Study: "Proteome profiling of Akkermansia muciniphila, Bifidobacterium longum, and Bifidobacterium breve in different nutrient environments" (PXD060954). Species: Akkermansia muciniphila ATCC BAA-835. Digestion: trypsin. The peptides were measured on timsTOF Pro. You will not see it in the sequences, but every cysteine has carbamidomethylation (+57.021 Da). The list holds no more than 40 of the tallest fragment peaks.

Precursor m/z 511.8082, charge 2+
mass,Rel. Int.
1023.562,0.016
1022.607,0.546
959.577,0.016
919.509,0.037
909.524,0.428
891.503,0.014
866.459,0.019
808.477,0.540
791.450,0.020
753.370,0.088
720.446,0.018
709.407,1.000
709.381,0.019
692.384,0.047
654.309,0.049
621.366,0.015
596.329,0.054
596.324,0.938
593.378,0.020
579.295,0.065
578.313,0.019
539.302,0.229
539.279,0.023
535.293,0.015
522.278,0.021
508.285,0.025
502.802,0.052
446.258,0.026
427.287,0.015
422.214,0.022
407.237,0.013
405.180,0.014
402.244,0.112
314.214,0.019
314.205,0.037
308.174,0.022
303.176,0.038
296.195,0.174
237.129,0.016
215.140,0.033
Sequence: LTVLGHVQR
Confidence in the match: 0.99
Mods: none; Chemical formula: C45H79N15O12; Theoretical neutral mass: 1021.6033 Da; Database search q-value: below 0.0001; Protein match: 6-phosphofructokinase (Amuc_0210, B2UMA5); Residues: 245-253; Protein's organism: Akkermansia muciniphila; Order not fixed by the main ion series: Q8-R9
Fragment ions: y2 303.176 | y3 402.244 | y4 539.302 | y5 596.324 | y6 709.407 | y7 808.477 | y8 909.524 | b2 215.140 | b3 314.205 | b4 427.287 | b6 621.366 | b7 720.446 | y4-NH3 522.278 | y5-NH3 579.295 | y6-NH3 692.384 | y7-NH3 791.450 | y8-H2O 891.503 | y8-H2O 2+ 446.258 | b3-H2O 296.195 | a6 593.378 | precursor-H2O 2+ 502.802 | precursor 1022.607 | internal VLGH 407.237 | internal GHVQ 422.214